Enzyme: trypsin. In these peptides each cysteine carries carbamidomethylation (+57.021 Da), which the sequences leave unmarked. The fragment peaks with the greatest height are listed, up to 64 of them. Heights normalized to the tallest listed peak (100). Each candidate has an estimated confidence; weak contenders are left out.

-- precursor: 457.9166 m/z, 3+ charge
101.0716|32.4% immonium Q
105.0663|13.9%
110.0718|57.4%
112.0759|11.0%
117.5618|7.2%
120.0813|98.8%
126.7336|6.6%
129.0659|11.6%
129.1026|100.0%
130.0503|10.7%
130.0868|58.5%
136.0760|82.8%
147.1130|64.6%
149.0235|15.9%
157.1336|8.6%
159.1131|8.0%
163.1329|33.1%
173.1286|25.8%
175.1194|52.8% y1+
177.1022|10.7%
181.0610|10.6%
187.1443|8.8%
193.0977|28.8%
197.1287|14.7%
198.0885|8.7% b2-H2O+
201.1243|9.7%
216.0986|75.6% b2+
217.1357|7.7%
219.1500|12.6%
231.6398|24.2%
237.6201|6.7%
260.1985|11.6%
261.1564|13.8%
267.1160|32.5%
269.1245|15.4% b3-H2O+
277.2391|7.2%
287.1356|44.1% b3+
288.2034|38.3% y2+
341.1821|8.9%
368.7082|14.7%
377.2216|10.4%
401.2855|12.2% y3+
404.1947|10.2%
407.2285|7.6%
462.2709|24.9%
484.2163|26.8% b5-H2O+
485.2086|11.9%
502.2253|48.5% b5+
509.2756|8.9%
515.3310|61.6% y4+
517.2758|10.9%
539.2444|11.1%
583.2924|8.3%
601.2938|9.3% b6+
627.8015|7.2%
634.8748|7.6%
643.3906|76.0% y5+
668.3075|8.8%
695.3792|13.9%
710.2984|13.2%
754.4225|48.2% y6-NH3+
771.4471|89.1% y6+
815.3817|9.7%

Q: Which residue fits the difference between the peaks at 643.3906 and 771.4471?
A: The match is glutamine (Q): gap 128.0565, residue mass 128.0586.

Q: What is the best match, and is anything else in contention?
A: SQANTVQQNILR
Est. probability: 0.99

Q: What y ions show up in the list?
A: y1, y2, y3, y4, y5 and y6.

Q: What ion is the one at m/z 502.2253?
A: That's b5+ at m/z 502.2253, in other words the first 5 residues (SQANT), charge 1+.

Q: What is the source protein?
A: Flagellin A (flaA, P0A0S1, Helicobacter pylori), residues 496 to 507.

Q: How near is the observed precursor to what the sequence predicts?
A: The error is +1.0 ppm, given a calculated m/z of 457.9162.